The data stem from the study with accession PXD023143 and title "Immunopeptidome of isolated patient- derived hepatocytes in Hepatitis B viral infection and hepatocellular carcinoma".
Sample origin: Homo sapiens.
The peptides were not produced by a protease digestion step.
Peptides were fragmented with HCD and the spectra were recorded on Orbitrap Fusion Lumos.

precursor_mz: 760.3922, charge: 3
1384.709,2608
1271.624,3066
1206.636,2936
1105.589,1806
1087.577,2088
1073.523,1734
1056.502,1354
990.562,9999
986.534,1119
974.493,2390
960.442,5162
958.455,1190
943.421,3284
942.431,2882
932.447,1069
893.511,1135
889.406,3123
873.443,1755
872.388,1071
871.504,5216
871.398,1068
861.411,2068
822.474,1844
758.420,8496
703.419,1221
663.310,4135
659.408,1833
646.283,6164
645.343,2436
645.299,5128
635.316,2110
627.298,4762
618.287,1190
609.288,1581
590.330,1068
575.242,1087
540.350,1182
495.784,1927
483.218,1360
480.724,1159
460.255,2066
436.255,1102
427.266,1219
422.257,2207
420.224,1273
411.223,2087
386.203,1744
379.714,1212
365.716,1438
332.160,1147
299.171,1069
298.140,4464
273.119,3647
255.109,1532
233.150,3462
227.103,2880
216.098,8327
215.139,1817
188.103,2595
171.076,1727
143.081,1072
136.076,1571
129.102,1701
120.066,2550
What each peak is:
120.066 y1
233.150 y2
659.408 y6
822.474 y7
893.511 y8
990.562 y9
495.784 y9++
1105.589 y10
1206.636 y11
216.098 b2
273.119 b3
386.203 b4
663.310 b7
889.406 b9
960.442 b10
1073.523 b11
215.139 y2-H2O
1087.577 y10-H2O
255.109 b3-H2O
483.218 b6-NH3
645.299 b7-H2O
646.283 b7-NH3
871.398 b9-H2O
942.431 b10-H2O
943.421 b10-NH3
1056.502 b11-NH3
958.455 b19-H2O++
188.103 a2
635.316 a7
861.411 a9
932.447 a10
227.103 internal-PE
298.140 internal-PEA
299.171 internal-GQI
332.160 internal-PAY
411.223 internal-PEAI
420.224 internal-AYKG
427.266 internal-KGQI
460.255 internal-PAYK
627.298 internal-PEAITD
136.076 Imm-Y
Top hit: NTGLGGYPEAITDPAYKGQILT
Posterior probability: 99%
Modified residues: none | Molecular formula: C102H159N25O34 | Precursor error: +2.9 ppm | Intensity explained: 71% | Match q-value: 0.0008 | From protein: Carbamoyl-phosphate synthase [ammonia], mitochondrial (CPS1, P31327) | Location: 74-95 | Taxon: Homo sapiens | Order not shown by the fragments: N1-T2, G5-Y7, P8-E9, K17-I20